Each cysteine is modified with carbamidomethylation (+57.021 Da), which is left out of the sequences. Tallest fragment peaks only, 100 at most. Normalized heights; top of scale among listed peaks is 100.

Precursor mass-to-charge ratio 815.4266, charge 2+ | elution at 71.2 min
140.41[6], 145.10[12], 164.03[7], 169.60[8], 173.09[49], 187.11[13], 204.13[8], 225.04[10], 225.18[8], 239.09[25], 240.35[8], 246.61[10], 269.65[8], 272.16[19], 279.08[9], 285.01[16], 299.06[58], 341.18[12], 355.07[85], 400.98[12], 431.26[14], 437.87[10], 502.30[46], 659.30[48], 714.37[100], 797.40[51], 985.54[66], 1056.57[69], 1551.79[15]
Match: TAVSSQAGLTPDAGNIK (strong, 90%)
Modifications: none; Calculated mass: 1628.8370 Da; Precursor mass error: +1.0 ppm; Bonds covered: 7 of 16; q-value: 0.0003
Peaks accounted for: 145.10 = a2 | 173.09 = b2 | 187.11 = internal VS | 272.16 = b3 | 341.18 = b4-H2O | 431.26 = y4 | 502.30 = y5 | 714.37 = y7 | 985.54 = y10 | 1056.57 = y11

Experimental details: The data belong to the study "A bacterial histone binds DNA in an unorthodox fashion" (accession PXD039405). Conditions of this sample: organism: Bdellovibrio bacteriovorus; material: cells; extract: whole cell extract; method: Q Exactive, HCD, 120 min gradient. Proteins were subjected to digestion with trypsin. Acquired with HCD fragmentation.